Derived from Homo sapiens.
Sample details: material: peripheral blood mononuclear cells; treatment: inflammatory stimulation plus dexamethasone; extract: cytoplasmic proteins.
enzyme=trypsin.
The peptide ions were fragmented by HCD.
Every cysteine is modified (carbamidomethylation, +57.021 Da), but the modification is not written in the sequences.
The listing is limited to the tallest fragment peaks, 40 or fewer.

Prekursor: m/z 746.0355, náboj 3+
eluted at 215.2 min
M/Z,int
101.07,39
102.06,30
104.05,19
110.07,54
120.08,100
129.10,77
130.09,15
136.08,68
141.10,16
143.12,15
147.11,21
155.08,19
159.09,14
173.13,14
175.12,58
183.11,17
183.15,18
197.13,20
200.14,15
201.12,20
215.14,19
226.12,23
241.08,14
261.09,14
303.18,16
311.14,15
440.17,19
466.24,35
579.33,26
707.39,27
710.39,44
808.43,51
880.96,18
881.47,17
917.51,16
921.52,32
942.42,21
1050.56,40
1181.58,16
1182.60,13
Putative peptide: QAQELEENLMELTQIYQR
Chance of being right: 99%
Next best: nothing close
Formula: C95H154N26O34S
Theoretical neutral mass: 2235.0841 Da
Backbone bonds with an ion: 9 of 17
Protein: Apolipoprotein L3 (APOL3, O95236)
Position in protein: 378-395
Residues the ladder does not order: Q1-N8, L9-M10
Assignments:
101.07 → a1+
102.06 → imm. E
104.05 → imm. M
136.08 → imm. Y
175.12 → y1+
197.13 → internal LT-H2O
215.14 → internal LT
261.09 → internal ME
303.18 → y2+
311.14 → b3-NH3+
440.17 → b4-NH3+
466.24 → y3+
579.33 → y4+
707.39 → y5+
808.43 → y6+
921.52 → y7+
942.42 → b8+
1050.56 → y8+